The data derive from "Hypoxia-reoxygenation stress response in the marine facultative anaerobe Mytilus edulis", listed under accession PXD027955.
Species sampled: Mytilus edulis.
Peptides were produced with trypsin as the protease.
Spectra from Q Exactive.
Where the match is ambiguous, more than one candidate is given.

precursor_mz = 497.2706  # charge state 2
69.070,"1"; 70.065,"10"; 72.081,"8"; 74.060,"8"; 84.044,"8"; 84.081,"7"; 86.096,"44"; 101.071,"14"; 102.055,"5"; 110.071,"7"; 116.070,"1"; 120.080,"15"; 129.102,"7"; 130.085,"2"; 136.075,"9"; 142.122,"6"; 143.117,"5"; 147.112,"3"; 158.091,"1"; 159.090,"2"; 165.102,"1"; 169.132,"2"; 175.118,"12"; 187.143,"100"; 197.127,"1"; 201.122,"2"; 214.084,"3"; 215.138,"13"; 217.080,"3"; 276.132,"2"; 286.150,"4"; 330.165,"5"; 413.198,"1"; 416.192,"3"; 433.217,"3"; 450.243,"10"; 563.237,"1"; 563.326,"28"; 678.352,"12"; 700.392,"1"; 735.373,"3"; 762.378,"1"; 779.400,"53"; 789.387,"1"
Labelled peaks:
175.118,y1 +R
450.243,y3 +FQ
563.326,y4 +I
678.352,y5 +D
779.400,y6 +T
215.138,b2 +TI
158.091,y1-17
286.150,y2-17
433.217,y3-17
762.378,y6-17
197.127,b2-18
413.198,b4-18
74.060,a1
187.143,a2
217.080,int TD
276.132,int FQ
330.165,int ITD
84.044,Imm-Q-17
86.096,Imm-L/I
101.071,Imm-Q
120.080,Imm-F
Putative IDs: {"TITDIFQR": 0.99}
Mods: none; Elemental formula: C44H72N12O14; Theoretical neutral mass: 992.5291 Da; Matched intensity: 79%; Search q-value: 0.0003; Order taken from the database: T1-I2, F6-Q7